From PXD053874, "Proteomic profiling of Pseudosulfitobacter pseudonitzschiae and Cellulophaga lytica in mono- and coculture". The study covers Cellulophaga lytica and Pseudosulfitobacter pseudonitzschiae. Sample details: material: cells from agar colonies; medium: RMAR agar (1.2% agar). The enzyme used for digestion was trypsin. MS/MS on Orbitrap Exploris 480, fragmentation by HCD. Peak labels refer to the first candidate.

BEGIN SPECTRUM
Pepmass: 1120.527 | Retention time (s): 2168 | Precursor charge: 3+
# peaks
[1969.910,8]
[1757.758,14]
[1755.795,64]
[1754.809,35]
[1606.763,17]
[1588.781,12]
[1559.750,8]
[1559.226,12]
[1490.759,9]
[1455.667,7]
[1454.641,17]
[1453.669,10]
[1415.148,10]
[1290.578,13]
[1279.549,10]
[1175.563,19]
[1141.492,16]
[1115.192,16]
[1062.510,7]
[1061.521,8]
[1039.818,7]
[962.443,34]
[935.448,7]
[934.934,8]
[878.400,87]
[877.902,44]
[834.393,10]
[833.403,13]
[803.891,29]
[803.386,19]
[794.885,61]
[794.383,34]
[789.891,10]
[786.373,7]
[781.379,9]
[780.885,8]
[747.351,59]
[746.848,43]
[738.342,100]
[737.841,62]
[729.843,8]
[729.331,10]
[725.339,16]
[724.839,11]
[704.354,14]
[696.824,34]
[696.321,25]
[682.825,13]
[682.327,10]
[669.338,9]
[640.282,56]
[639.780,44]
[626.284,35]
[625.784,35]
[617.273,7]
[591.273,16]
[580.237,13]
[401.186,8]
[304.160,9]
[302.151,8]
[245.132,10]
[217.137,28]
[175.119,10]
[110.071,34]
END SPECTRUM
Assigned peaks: 175.119 y1 +R; 304.160 y2 +E; 591.273 y5 +SAE; 704.354 y6 +L; 833.403 y7 +E; 962.443 y8 +E; 1061.521 y9 +V; 1175.563 y10 +N; 1290.578 y11 +D; 1754.809 y15; 877.902 y15²⁺; 245.132 b2 +MI; 669.338 b6; 1141.492 b10; 639.780 b11²⁺ +H; 696.321 b12²⁺ +I; 746.848 b13²⁺ +T; 803.386 b14²⁺ +I; 401.186 b4-H2O; 737.841 b13-H2O²⁺; 738.342 b13-NH3²⁺; 794.383 b14-H2O²⁺; 794.885 b14-NH3²⁺; 1455.667 b26-NH3²⁺; 217.137 a2; 302.151 internal-PGF; 580.237 internal-PGFYD; 110.071 imm H; 640.282 b11²⁺ M+1; 696.824 b12²⁺ M+1; 747.351 b13²⁺ M+1; 803.891 b14²⁺ M+1; 878.400 y15²⁺ M+1
Peptide matches:
  MISSLHDENNHITIPGFYDNVEELSAEER	high
Modified residues: none
Intensity explained: 70%
Backbone bonds with an ion: 16 of 28
Protein: Beta-Ala-His dipeptidase (Celly_1612, F0RA92)
Taxon: Cellulophaga lytica
Order not shown by the fragments: M1-I2, S3-H6, D7-N10, P15-Y18, S25-E27